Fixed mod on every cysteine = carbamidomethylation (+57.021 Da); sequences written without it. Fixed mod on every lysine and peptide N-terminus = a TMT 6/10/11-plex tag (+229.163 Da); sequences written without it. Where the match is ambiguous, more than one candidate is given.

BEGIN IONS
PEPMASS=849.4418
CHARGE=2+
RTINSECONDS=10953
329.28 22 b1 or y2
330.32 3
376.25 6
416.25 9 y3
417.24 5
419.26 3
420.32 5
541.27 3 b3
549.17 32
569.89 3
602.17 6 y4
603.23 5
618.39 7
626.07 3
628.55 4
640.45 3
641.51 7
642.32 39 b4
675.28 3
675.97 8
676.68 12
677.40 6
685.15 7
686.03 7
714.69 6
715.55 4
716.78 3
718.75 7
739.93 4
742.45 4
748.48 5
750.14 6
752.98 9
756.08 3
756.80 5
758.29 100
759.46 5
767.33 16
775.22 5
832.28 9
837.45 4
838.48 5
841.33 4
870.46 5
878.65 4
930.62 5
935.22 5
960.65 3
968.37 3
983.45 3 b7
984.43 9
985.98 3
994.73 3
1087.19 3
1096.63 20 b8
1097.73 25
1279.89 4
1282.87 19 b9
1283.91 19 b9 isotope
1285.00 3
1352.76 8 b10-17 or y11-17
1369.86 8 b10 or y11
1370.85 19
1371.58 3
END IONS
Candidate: VPDTNLNLWSYF
Confidence: 98%
Precursor error: +1.6 ppm; Explained intensity: 27%; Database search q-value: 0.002; Protein's organism: Paratrimastix pyriformis; Precursor neutral mass: 1696.869 Da; Peptide ends: one end was not made by the enzyme; Residues the ladder does not order: V1-D3, N5-N7, S10-F12

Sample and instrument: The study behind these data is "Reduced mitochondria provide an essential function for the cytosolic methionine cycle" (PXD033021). The sample under study is from Paratrimastix pyriformis. Sample conditions: material: cells; tmt channels: differential centrifugation subcellular fractions (LOPIT). Proteins were cut into peptides with trypsin. Tandem mass spectra were obtained on Orbitrap Fusion by means of CID fragmentation. Fragment m/z values are accurate only to about 0.5.